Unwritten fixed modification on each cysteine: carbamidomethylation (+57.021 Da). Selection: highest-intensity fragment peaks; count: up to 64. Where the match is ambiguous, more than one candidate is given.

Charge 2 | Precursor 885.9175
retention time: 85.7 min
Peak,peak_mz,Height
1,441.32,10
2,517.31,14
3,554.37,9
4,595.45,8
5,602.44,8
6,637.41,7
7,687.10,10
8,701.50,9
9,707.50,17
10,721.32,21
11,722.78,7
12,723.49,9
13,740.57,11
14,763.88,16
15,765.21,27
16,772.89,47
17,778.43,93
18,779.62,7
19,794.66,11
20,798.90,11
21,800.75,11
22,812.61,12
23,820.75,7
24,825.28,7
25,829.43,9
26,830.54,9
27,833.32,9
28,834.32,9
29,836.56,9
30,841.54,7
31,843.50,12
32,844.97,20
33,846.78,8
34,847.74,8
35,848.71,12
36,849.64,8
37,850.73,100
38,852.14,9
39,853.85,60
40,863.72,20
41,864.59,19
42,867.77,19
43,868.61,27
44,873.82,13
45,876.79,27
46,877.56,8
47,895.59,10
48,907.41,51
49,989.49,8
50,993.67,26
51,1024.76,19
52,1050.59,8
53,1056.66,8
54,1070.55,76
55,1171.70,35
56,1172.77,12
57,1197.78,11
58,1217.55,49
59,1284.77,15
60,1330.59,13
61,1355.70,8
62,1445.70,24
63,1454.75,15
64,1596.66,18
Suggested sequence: LIVDLM(ox)YEGGM(ox)ENVR (prob. 90%)
Modifications: oxidation on M6 and oxidation on M11
Formula: C75H123N19O26S2
Monoisotopic mass: 1769.8328 Da
Mass error: -7.0 ppm
Share of listed intensity explained: 44%
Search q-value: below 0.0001
Protein: Ketol-acid reductoisomerase (NADP(+)) (ilvC, A6QIQ2)
Species: Staphylococcus aureus
Measured neutral mass: 1769.820 Da
Assignments: 778.43: y_7 | 1070.55: y_9 | 907.41: y_8 | 1217.55: y_10 | 772.89: y_13(2+) | 876.79: prec-H2O(2+) | 993.67: b_8 | 1445.70: y_12 | 721.32: y_6 | 1596.66: b_14 | 517.31: y_4 | 1330.59: y_11 | 441.32: b_4 | 701.50: b_6 | 554.37: b_5 | 723.49: y_12(2+) | 829.43: y_14(2+) | 836.56: a_7 | 1050.59: b_9 | 1355.70: a_12 | 779.62: y_7 M+1

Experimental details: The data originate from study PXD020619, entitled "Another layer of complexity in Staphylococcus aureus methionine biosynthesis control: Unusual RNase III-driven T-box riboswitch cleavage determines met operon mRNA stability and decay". The material is from Staphylococcus aureus subsp. aureus str. Newman. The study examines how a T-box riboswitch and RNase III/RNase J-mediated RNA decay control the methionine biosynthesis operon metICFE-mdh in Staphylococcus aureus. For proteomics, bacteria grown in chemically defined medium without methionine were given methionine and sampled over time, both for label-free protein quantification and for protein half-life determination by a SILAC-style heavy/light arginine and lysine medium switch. Digestion: trypsin. Ions fragmented via CID. The fragment scans are low resolution (about ±0.5 m/z).